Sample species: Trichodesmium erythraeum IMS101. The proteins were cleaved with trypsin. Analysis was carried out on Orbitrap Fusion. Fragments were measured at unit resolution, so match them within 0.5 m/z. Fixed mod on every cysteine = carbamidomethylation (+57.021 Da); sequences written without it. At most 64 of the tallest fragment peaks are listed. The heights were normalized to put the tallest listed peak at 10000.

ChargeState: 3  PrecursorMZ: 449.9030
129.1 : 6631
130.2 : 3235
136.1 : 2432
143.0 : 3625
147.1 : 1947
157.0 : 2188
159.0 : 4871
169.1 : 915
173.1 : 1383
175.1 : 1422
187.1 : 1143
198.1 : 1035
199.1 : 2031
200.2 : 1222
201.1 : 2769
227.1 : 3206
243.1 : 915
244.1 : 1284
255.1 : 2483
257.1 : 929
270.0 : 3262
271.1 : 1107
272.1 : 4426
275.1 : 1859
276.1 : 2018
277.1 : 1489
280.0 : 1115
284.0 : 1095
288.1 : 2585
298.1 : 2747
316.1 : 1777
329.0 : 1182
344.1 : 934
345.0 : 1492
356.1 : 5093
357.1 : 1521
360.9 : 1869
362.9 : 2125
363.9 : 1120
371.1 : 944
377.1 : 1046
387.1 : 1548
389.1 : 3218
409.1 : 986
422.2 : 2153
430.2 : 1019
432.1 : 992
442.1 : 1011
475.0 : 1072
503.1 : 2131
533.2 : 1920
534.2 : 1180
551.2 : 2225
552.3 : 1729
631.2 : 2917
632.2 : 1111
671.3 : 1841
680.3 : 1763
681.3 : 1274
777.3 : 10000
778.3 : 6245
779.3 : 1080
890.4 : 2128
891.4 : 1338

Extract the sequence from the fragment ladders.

For precursor m/z 449.9030 and charge 3+: neutral mass 1346.687 Da.

We read the y series from the C-terminus, starting from water plus a proton (19.018):
y1 147.1: +128.1 = K/Q
y2 275.1: +128.0 = K/Q
y3 422.2: +147.1 = F
y4 551.2: +129.0 = E
y5 680.3: +129.1 = E
y6 777.3: +97.0 = P
y7 890.4: +113.1 = L/I
The last y ion falls 457.3 short of MH+, which corresponds to a stretch that the mass alone does not identify

We read the b series from the N-terminus, starting from a proton (1.007):
b2 143.0: +142.0 = a gap consistent with A + A
b3 272.1: +129.1 = E

Joining the ladders at b 272.1 and y 890.4: 186.2 = W

Result: <142.0>EWLPEEF(K/Q)(K/Q), incomplete where a mass is shown. Each L may be isoleucine.

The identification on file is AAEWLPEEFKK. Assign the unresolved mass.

Gap 142.0 -> AA (142.074)
Calculated mass 1346.687 Da; observed 1346.687 Da.

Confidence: 99%
Matched peaks:
| m/z | ion |
|---|---|
| 129.1 | y1-H2O |
| 143.0 | b2 |
| 147.1 | y1 |
| 159.0 | imm. W |
| 244.1 | a3 |
| 257.1 | y2-H2O |
| 272.1 | b3 |
| 275.1 | y2 |
| 389.1 | y6 2+ |
| 422.2 | y3 |
| 533.2 | y4-H2O |
| 551.2 | y4 |
| 680.3 | y5 |
| 777.3 | y6 |
| 778.3 | y6 isotope |
| 890.4 | y7 |
| 891.4 | y7 isotope |